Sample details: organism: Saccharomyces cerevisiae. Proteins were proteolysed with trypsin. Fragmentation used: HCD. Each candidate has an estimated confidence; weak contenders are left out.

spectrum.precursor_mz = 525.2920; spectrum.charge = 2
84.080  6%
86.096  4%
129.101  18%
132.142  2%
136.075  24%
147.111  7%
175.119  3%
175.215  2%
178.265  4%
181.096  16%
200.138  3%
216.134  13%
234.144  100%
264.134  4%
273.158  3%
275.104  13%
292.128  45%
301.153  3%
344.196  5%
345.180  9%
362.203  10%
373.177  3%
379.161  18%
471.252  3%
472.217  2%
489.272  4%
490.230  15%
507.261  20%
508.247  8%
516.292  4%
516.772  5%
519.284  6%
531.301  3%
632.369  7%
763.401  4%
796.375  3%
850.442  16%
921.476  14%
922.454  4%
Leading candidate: KASMIISGSR [99%]
PTMs: none | Molecular formula: C43H80N14O14S | Matched intensity: 17% | Cleavages seen: 6 of 9 | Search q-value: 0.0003 | Precursor neutral mass: 1048.569 Da | Stretches of unproven order: I6-S9
Peaks accounted for: immonium K-NH3 at 84.080 | immonium L/I at 86.096 | y(1) at 175.119 | b(2) at 200.138 | prec-H2O 2+ at 516.292 | prec-NH3 2+ at 516.772 | y(5) at 519.284 | b(5) at 531.301 | y(6) at 632.369 | y(7) at 763.401 | y(8) at 850.442 | y(9) at 921.476